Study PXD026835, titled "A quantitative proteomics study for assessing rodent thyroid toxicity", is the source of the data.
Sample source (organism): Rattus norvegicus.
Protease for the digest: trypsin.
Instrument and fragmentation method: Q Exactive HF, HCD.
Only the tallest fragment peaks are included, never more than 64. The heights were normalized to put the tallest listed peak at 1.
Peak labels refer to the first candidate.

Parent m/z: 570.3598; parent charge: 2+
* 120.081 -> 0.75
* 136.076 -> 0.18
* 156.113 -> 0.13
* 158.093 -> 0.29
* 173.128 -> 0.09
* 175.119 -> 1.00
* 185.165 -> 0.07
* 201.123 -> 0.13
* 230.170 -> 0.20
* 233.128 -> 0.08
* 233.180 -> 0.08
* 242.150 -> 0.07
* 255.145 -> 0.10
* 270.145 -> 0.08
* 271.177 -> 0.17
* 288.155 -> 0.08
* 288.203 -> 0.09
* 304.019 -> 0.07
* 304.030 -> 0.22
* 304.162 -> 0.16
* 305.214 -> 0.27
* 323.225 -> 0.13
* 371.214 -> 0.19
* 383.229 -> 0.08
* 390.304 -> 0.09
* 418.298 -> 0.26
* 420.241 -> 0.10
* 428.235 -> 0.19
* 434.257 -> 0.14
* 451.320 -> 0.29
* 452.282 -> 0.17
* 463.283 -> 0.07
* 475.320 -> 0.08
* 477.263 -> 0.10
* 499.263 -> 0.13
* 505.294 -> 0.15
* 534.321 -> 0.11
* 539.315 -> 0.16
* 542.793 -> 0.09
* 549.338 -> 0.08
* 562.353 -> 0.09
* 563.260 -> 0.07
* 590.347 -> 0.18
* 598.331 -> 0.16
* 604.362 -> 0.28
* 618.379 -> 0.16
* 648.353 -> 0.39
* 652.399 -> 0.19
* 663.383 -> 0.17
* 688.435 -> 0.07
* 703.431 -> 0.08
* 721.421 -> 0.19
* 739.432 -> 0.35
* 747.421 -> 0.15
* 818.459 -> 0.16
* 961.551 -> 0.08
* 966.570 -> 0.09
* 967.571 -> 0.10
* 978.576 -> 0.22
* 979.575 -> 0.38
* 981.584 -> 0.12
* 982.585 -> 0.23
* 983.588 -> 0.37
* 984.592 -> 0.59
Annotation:
* 120.081 = immonium F
* 158.093 = y(1)-NH3
* 175.119 = y(1)
* 270.145 = int(SLS-H2O)
* 271.177 = y(2)-NH3
* 288.155 = int(SLS)
* 288.203 = y(2)
* 305.214 = cleaved tag
* 452.282 = b(1)
* 539.315 = b(2)
* 652.399 = b(3)
* 688.435 = y(6)
* 721.421 = b(4)-H2O
* 739.432 = b(4)
Proposed peptides:
1) (tmtpro)-FSLSILR (firm, 99%)
Modifications: a TMTpro tag on the N-terminus
Chemical formula: C47[13C]7H91N11[15N]2O13
Monoisotopic mass: 1138.7035 Da
Mass error: +1.4 ppm
Bonds covered: 6 of 6
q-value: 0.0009
Taxon: Rattus norvegicus
Measured neutral mass: 1138.705 Da
Residues the ladder does not order: none